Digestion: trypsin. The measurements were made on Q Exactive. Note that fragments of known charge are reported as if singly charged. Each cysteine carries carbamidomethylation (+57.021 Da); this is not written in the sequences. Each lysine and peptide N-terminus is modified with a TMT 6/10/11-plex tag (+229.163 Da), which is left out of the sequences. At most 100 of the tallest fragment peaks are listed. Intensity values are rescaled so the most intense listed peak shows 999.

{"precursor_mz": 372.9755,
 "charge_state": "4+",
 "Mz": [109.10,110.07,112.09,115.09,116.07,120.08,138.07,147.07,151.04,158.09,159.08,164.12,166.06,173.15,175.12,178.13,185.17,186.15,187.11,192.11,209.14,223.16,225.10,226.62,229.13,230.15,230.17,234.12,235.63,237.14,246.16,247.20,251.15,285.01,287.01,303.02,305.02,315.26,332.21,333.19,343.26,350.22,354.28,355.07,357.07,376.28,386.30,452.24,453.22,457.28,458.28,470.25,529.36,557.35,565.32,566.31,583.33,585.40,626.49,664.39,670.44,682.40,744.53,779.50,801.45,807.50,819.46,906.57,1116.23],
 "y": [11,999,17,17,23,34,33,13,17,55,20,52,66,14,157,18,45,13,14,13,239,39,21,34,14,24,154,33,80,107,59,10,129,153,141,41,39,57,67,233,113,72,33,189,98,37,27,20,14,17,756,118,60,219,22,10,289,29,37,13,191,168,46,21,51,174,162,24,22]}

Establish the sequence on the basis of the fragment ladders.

The uncharged mass of the precursor at m/z 372.9755 (4+) is 1487.873 Da.

y ions: C-terminus first, starting mass water plus a proton (19.018):
y1 175.12: +156.10 = R
y2 246.16: +71.04 = A
y3 333.19: +87.03 = S
y4 470.25: +137.06 = H
y5 583.33: +113.08 = L/I
y6 682.40: +99.07 = V
y7 819.46: +137.06 = H
Mass difference, last y ion to MH+: 669.42 = residues not identified by this step

b series, read from the N-terminus, beginning at a proton (1.007):
b1 343.26: +342.25 = L/I with the terminal +229.16
b2 458.28: +115.02 = D
b3 557.35: +99.07 = V
b4 670.44: +113.09 = L/I
b5 807.50: +137.06 = H
b6 906.57: +99.07 = V

Peptide match IDVLHVLHSAR; calc. mass 1487.878 Da. Note that the steps do not separate L from I.

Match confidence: confident, 99%
Peak annotations: 110.07 (imm. H), 112.09 (imm. R-NH3), 158.09 (y1-NH3), 159.08 (int. SA), 175.12 (y1), 209.14 (int. HV-CO), 223.16 (int. LH-CO), 225.10 (int. HS), 226.62 (y4-H2O 2+), 229.13 (y2-NH3), 230.17 (tag ion), 235.63 (y4 2+), 237.14 (int. HV), 246.16 (y2), 251.15 (int. LH), 315.26 (a1), 333.19 (y3), 343.26 (b1), 350.22 (int. VLH), 452.24 (y4-H2O), 453.22 (y4-NH3), 458.28 (b2), 470.25 (y4), 529.36 (a3), 557.35 (b3), 565.32 (y5-H2O), 566.31 (y5-NH3), 583.33 (y5), 664.39 (y6-H2O), 670.44 (b4), 682.40 (y6), 779.50 (a5), 801.45 (y7-H2O), 807.50 (b5), 819.46 (y7), 906.57 (b6)